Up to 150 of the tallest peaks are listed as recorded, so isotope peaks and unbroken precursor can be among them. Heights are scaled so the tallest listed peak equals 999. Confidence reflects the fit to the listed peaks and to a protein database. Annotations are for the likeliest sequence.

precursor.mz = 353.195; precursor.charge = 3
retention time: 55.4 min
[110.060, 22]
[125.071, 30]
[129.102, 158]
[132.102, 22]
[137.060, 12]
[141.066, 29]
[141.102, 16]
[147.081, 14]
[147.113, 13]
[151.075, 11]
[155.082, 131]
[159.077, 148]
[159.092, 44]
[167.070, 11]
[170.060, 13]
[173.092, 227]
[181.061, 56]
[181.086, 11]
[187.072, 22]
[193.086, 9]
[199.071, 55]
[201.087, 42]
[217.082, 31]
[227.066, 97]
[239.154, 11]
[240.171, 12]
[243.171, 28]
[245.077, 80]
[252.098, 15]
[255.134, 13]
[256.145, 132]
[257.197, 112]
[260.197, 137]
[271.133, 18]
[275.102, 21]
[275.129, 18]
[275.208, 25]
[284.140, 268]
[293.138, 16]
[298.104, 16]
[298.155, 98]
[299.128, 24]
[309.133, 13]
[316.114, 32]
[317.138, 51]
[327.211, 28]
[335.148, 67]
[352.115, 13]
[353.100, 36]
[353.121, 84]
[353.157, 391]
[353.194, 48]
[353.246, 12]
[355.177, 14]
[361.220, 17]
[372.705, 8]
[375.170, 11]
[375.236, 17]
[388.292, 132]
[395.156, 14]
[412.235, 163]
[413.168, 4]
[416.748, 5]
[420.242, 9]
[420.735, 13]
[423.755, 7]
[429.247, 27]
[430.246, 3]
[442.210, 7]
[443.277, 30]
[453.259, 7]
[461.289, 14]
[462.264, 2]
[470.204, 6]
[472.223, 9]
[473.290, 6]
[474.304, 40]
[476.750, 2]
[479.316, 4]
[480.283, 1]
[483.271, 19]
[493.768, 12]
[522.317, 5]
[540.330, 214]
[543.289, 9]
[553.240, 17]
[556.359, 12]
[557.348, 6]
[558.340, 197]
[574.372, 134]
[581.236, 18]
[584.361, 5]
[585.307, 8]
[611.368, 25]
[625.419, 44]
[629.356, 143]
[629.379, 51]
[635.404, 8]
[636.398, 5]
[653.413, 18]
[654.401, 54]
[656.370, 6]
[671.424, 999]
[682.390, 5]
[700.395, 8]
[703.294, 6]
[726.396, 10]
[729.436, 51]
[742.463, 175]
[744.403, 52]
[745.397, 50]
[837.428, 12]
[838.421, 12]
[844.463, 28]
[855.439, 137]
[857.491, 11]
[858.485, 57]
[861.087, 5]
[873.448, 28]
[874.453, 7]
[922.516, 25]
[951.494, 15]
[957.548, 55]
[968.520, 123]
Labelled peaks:
* 132.102 = y1
* 159.092 = immonium W
* 173.092 = a2
* 201.087 = b2
* 243.171 = y2-NH3
* 260.197 = y2
* 298.104 = b3-H2O
* 316.114 = b3
* 353.194 = precursor+++
* 355.177 = int(APW)
* 388.292 = y3
* 412.235 = int(PWK)
* 413.168 = int(EDAP)
* 420.242 = y7-H2O++
* 420.735 = y7-NH3++
* 429.247 = y7++
* 443.277 = int(WKK)
* 470.204 = int(DAPW)
* 483.271 = int(APWK)
* 493.768 = y8++
* 540.330 = int(PWKK)
* 556.359 = y4-H2O
* 557.348 = y4-NH3
* 574.372 = y4
* 654.401 = y5-NH3
* 671.424 = y5
* 742.463 = y6
* 857.491 = y7
* 968.520 = y8-H2O
Best match: AEDAPWKKI
Match probability: 0.99
Modified residues: none; Chemical formula: C49H76N12O14; Theoretical neutral mass: 1056.5604 Da; Matched intensity: 42%; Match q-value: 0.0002

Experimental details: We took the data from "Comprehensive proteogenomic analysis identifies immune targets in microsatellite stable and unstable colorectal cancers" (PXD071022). In terms of species, the sample is from Homo sapiens. Experimental condition: material: primary tumor tissue (large intestine); clinical group: mucinous adenocarcinoma; extract: HLA class I peptides (W6/32 immunoprecipitation). The analysis was done without digesting the sample with a protease. Source instrument: Orbitrap Ascend.